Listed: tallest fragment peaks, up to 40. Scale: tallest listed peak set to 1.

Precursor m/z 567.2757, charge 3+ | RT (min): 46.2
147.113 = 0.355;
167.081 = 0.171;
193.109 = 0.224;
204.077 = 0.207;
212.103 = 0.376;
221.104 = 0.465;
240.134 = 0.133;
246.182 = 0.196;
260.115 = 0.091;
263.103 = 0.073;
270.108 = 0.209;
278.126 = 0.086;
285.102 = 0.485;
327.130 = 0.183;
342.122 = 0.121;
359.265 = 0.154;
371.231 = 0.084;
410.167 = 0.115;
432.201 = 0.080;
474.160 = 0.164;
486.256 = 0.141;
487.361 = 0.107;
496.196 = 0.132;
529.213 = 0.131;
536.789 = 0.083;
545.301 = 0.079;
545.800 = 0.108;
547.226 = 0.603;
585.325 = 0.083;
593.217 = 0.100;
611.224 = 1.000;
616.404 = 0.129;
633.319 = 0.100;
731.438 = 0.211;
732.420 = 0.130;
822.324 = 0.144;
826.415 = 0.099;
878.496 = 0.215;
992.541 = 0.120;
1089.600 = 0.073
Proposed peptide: HM(+15.99)GPGDPNFDEKLVK
Estimated confidence: 0.98
Runners-up: none
Modified residues: oxidation on M2
Molecular formula: C74H114N20O24S
Monoisotopic mass: 1698.8036 Da
Mass error: +1.0 ppm
Explained intensity: 75%
Specificity: one end was not made by the enzyme
Matched peaks: y1 147.113 | int PN 212.103 | b2-64 221.104 | y2 246.182 | int FD 263.103 | int PGD 270.108 | b3-64 278.126 | b2 285.102 | int DPN 327.130 | b3 342.122 | y3 359.265 | int EKL 371.231 | b5-64 432.201 | int DEKL 486.256 | y4 487.361 | b5 496.196 | y9-17^2+ 536.789 | y9^2+ 545.301 | b6-64 547.226 | b6-18 593.217 | b6 611.224 | y5 616.404 | b8 822.324 | y7 878.496 | y8 992.541 | y9 1089.600

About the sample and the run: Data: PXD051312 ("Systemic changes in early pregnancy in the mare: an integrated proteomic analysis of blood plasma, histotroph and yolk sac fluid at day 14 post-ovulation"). Source organism: Equus caballus. Digestion of the proteins employed trypsin. The experiment used HCD for fragmentation.